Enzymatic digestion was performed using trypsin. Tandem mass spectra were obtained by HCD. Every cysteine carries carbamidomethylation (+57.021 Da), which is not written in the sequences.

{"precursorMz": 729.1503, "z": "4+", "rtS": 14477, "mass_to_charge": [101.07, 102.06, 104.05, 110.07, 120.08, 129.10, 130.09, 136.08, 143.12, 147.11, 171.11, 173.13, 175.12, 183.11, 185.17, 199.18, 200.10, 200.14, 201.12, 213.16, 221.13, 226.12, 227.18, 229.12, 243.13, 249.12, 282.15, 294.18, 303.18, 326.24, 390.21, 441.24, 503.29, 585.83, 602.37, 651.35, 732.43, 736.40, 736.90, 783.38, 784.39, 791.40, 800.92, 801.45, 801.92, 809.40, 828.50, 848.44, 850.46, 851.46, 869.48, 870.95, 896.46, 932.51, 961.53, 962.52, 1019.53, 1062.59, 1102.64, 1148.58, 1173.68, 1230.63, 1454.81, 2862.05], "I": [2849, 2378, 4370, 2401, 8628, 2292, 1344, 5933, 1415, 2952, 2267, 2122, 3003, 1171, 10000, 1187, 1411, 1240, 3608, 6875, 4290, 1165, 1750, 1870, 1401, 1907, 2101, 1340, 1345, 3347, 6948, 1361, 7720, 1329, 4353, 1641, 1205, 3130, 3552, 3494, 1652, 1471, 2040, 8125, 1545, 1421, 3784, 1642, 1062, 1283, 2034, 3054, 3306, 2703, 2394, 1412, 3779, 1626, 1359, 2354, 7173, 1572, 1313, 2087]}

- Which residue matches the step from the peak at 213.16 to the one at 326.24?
  The spacing of 113.08 matches leucine or isoleucine (L/I), whose residue mass is 113.08.

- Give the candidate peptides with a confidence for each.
  * LVLLGPHVLCAPPSPTLESMAQVLSQR (near certain, 99%)

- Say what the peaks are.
  101.07 → Imm-Q
102.06 → Imm-E
104.05 → Imm-M
110.07 → Imm-H
143.12 → LG-CO internal
171.11 → LG internal
173.13 → LS-CO internal
175.12 → y1+
183.11 → LS-H2O internal
185.17 → a2+
199.18 → LL-CO internal
200.10 → AQ internal
201.12 → LS internal
213.16 → b2+
227.18 → LL internal
243.13 → LE internal
282.15 → PPS internal
303.18 → y2+
326.24 → b3+
390.21 → y3+
441.24 → PTLE internal
503.29 → y4+
602.37 → y5+
801.45 → y7+
870.95 → y16++
932.51 → y8+
1019.53 → y9+
1102.64 → b10+
1148.58 → y10+
1173.68 → b11+
1454.81 → b14+

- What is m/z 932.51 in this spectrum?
  The ion observed at m/z 932.51 is y8+. It represents the last 8 residues (MAQVLSQR), charge 1+.

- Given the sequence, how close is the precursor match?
  Calculated m/z 729.1477 implies an error of +3.6 ppm.

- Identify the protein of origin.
  Leukocyte receptor cluster member 9 (LENG9, Q96B70), residues 403 to 429.

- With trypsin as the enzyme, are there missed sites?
  Zero.